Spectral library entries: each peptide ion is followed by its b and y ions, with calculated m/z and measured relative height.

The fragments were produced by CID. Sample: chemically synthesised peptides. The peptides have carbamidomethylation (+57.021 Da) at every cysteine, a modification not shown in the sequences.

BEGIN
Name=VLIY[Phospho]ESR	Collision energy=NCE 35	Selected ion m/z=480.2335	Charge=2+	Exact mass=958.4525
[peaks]
MZ 860.3914 rel 30 ion y6+
MZ 747.3073 rel 999 ion y5+
MZ 698.3161 rel 40 ion b5+
MZ 634.2232 rel 320 ion y4+
MZ 569.2735 rel 30 ion b4+
MZ 430.6993 rel 160 ion y6++
MZ 391.1936 rel 40 ion y3+
MZ 374.1573 rel 430 ion y5++
MZ 326.2438 rel 70 ion b3+
MZ 262.1510 rel 60 ion y2+
MZ 213.1598 rel 320 ion b2+
MZ 175.1190 rel 10 ion y1+
END

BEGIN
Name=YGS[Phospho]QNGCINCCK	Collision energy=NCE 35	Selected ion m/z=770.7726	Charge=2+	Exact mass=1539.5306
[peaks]
MZ 1394.4324 rel 30 ion b11+
MZ 1377.4745 rel 20 ion y11+
MZ 1234.4017 rel 30 ion b10+
MZ 1153.4547 rel 60 ion y9+
MZ 1074.3711 rel 60 ion b9+
MZ 1025.3961 rel 390 ion y8+
MZ 960.3281 rel 20 ion b8+
MZ 911.3532 rel 549 ion y7+
MZ 854.3317 rel 170 ion y6+
MZ 694.3011 rel 440 ion y5+
MZ 689.2409 rel 30 ion y11++
MZ 687.2134 rel 80 ion b6+
MZ 660.7302 rel 50 ion y10++
MZ 630.1920 rel 130 ion b5+
MZ 581.2170 rel 999 ion y4+
MZ 577.2310 rel 100 ion y9++
MZ 513.2017 rel 100 ion y8++
MZ 467.1741 rel 320 ion y3+
MZ 456.1802 rel 10 ion y7++
MZ 427.6695 rel 30 ion y6++
MZ 388.0904 rel 60 ion b3+
MZ 307.1435 rel 120 ion y2+
MZ 221.0921 rel 10 ion b2+
END

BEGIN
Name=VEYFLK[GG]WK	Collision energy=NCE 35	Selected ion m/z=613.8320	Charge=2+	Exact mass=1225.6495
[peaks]
MZ 1127.5884 rel 20 ion y7+
MZ 1080.5513 rel 150 ion b7+
MZ 998.5458 rel 879 ion y6+
MZ 894.4720 rel 999 ion b6+
MZ 835.4825 rel 480 ion y5+
MZ 688.4141 rel 350 ion y4+
MZ 652.3341 rel 130 ion b5+
MZ 575.3300 rel 490 ion y3+
MZ 564.2979 rel 100 ion y7++
MZ 539.2500 rel 120 ion b4+
MZ 499.7766 rel 609 ion y6++
MZ 392.1816 rel 190 ion b3+
MZ 333.1921 rel 230 ion y2+
MZ 229.1183 rel 290 ion b2+
END

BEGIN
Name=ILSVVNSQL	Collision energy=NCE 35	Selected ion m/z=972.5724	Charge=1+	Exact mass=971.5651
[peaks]
MZ 859.4883 rel 90 ion y8+
MZ 841.4778 rel 999 ion b8+
MZ 746.4043 rel 310 ion y7+
MZ 713.4192 rel 320 ion b7+
MZ 659.3723 rel 100 ion y6+
MZ 626.3872 rel 240 ion b6+
MZ 560.3038 rel 310 ion y5+
MZ 512.3442 rel 210 ion b5+
MZ 461.2354 rel 190 ion y4+
MZ 413.2758 rel 40 ion b4+
MZ 347.1925 rel 20 ion y3+
MZ 314.2074 rel 30 ion b3+
END

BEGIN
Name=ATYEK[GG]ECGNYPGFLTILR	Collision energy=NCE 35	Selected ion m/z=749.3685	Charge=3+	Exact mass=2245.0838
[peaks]
MZ 1330.5369 rel 200 ion b10+
MZ 1250.6892 rel 10 ion y11+
MZ 1167.4735 rel 60 ion b9+
MZ 1079.6248 rel 40 ion y9+
MZ 1053.4305 rel 20 ion b8+
MZ 1037.5067 rel 180 ion y16++
MZ 1036.4933 rel 20 ion b17++
MZ 996.4091 rel 50 ion b7+
MZ 979.9513 rel 30 ion b16++
MZ 955.9751 rel 90 ion y15++
MZ 923.4092 rel 30 ion b15++
MZ 916.5615 rel 999 ion y8+
MZ 891.4538 rel 160 ion y14++
MZ 872.8854 rel 50 ion b14++
MZ 836.3785 rel 70 ion b6+
MZ 819.5087 rel 170 ion y7+
MZ 816.3434 rel 60 ion b13++
MZ 770.3848 rel 50 ion y13++
MZ 762.4872 rel 100 ion y6+
MZ 714.2985 rel 60 ion b11++
MZ 707.3359 rel 100 ion b5+
MZ 705.8635 rel 100 ion y12++
MZ 665.7720 rel 619 ion b10++
MZ 625.8482 rel 40 ion y11++
MZ 615.4188 rel 180 ion y5+
MZ 597.3375 rel 10 ion y10++
MZ 584.2404 rel 60 ion b9++
MZ 540.3160 rel 210 ion y9++
MZ 502.3347 rel 190 ion y4+
MZ 498.7082 rel 20 ion b7++
MZ 465.1980 rel 50 ion b4+
MZ 458.7844 rel 579 ion y8++
MZ 401.2871 rel 50 ion y3+
MZ 288.2030 rel 30 ion y2+
END

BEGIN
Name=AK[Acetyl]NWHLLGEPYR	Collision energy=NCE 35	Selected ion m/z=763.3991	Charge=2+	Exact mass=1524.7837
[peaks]
MZ 1351.6793 rel 80 ion b11+
MZ 1284.6484 rel 370 ion y10+
MZ 1188.6160 rel 10 ion b10+
MZ 1170.6055 rel 340 ion y9+
MZ 1091.5632 rel 839 ion b9+
MZ 984.5261 rel 859 ion y8+
MZ 962.5207 rel 150 ion b8+
MZ 905.4992 rel 679 ion b7+
MZ 847.4672 rel 749 ion y7+
MZ 792.4152 rel 529 ion b6+
MZ 734.3832 rel 919 ion y6+
MZ 727.8806 rel 130 ion y11++
MZ 679.3311 rel 340 ion b5+
MZ 676.3433 rel 30 ion b11++
MZ 642.8278 rel 290 ion y10++
MZ 621.2991 rel 999 ion y5+
MZ 585.8063 rel 30 ion y9++
MZ 564.2776 rel 140 ion y4+
MZ 546.2853 rel 50 ion b9++
MZ 542.2722 rel 120 ion b4+
MZ 492.7667 rel 80 ion y8++
MZ 481.7640 rel 20 ion b8++
MZ 435.2350 rel 839 ion y3+
MZ 424.2372 rel 20 ion y7++
MZ 356.1928 rel 130 ion b3+
MZ 338.1823 rel 20 ion y2+
MZ 242.1499 rel 110 ion b2+
END